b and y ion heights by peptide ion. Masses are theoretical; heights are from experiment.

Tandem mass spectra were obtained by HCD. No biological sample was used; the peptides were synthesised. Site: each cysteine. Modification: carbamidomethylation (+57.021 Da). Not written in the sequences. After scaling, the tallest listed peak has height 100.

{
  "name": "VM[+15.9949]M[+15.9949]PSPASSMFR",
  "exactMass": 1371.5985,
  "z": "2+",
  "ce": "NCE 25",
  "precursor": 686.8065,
  "mz_values": [175.1190, 247.1111, 322.1874, 394.1465, 453.2278, 490.2369, 540.2599, 563.7546, 578.2313, 627.2919, 637.2723, 698.3290, 746.3212, 795.3818, 882.4138, 979.4666, 1126.5020],
  "intensity_values": [3.0, 78.0, 3.0, 36.0, 1.0, 2.0, 2.0, 60.0, 5.0, 5.0, 26.0, 1.0, 2.0, 21.0, 4.0, 100.0, 60.0],
  "ion": ["y1", "b2", "y2", "b3", "y3", "y9(2+)", "y4", "y10(2+)", "b5", "y5", "y11(2+)", "y6", "b7", "y7", "y8", "y9", "y10"]
}

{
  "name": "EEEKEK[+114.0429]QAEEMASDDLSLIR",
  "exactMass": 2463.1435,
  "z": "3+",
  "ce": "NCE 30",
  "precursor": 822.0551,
  "mz_values": [175.1190, 259.0925, 288.2030, 388.1351, 401.2871, 488.3191, 508.2382, 516.2300, 543.7567, 560.7870, 601.4032, 608.2780, 645.2726, 672.7993, 716.4301, 738.3196, 773.8381, 831.4570, 887.4105, 910.4464, 918.4891, 989.5262, 1015.4691, 1039.0151, 1086.5062, 1103.5365, 1120.5667, 1215.5488, 1249.6093, 1344.5914, 1378.6519, 1449.6890],
  "intensity_values": [11.0, 16.0, 6.0, 3.0, 5.0, 16.0, 2.0, 1.0, 3.0, 1.0, 24.0, 4.0, 7.0, 10.0, 25.0, 5.0, 3.0, 29.0, 6.0, 1.0, 100.0, 87.0, 7.0, 3.0, 9.0, 4.0, 41.0, 4.0, 18.0, 4.0, 7.0, 4.0],
  "ion": ["y1", "b2", "y2", "b3", "y3", "y4", "b7(2+)", "b4", "b8(2+)", "y10(2+)", "y5", "b9(2+)", "b5", "b10(2+)", "y6", "b11(2+)", "b12(2+)", "y7", "b6", "y15(2+)", "y8", "y9", "b7", "y17(2+)", "b8", "y18(2+)", "y10", "b9", "y11", "b10", "y12", "y13"]
}

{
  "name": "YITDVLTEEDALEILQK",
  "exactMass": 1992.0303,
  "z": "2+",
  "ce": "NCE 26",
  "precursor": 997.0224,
  "mz_values": [147.1128, 275.1714, 277.1547, 378.2024, 388.2554, 493.2293, 501.3395, 592.2977, 594.3113, 630.3821, 705.3818, 743.4662, 750.9114, 806.4294, 814.5033, 929.5302, 935.4720, 1058.5729, 1064.5146, 1179.5416, 1187.6154, 1250.5787, 1288.6631, 1363.6627, 1401.7472, 1492.7053, 1500.8156, 1605.7894, 1615.8425, 1716.8901, 1718.8735],
  "intensity_values": [8.0, 18.0, 46.0, 14.0, 46.0, 44.0, 28.0, 58.0, 2.0, 24.0, 20.0, 13.0, 1.0, 8.0, 15.0, 21.0, 4.0, 40.0, 3.0, 3.0, 44.0, 5.0, 100.0, 3.0, 80.0, 4.0, 11.0, 1.0, 9.0, 18.0, 6.0],
  "ion": ["y1", "y2", "b2", "b3", "y3", "b4", "y4", "b5", "y10(2+)", "y5", "b6", "y6", "y13(2+)", "b7", "y7", "y8", "b8", "y9", "b9", "b10", "y10", "b11", "y11", "b12", "y12", "b13", "y13", "b14", "y14", "y15", "b15"]
}

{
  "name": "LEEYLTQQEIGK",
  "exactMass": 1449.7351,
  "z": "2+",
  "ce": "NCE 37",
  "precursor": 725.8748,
  "mz_values": [147.1128, 204.1343, 243.1339, 317.2183, 372.1765, 446.2609, 535.2399, 574.3195, 702.3781, 803.4258, 916.5098, 1079.5731, 1208.6157, 1337.6583],
  "intensity_values": [8.0, 40.0, 100.0, 24.0, 35.0, 16.0, 6.0, 15.0, 10.0, 37.0, 18.0, 10.0, 6.0, 1.0],
  "ion": ["y1", "y2", "b2", "y3", "b3", "y4", "b4", "y5", "y6", "y7", "y8", "y9", "y10", "y11"]
}

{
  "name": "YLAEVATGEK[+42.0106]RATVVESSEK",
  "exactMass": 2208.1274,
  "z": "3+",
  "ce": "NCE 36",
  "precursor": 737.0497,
  "mz_values": [147.1128, 276.1554, 277.1547, 348.1918, 363.1874, 450.2195, 477.2344, 579.2620, 638.3488, 678.3304, 731.3808, 777.3989, 781.9047, 817.4232, 866.9574, 878.4465, 931.4787, 949.4836, 966.9973, 967.4969, 1023.5393, 1461.7544, 1562.8020],
  "intensity_values": [44.0, 19.0, 95.0, 31.0, 39.0, 54.0, 11.0, 33.0, 13.0, 28.0, 29.0, 6.0, 39.0, 79.0, 51.0, 5.0, 30.0, 15.0, 100.0, 47.0, 7.0, 6.0, 7.0],
  "ion": ["y1", "y2", "b2", "b3", "y3", "y4", "b4", "y5", "y11(2+)", "y6", "y13(2+)", "y7", "y14(2+)", "y15(2+)", "y16(2+)", "y8", "y17(2+)", "y9", "y18(2+)", "b18(2+)", "y19(2+)", "y13", "y14"]
}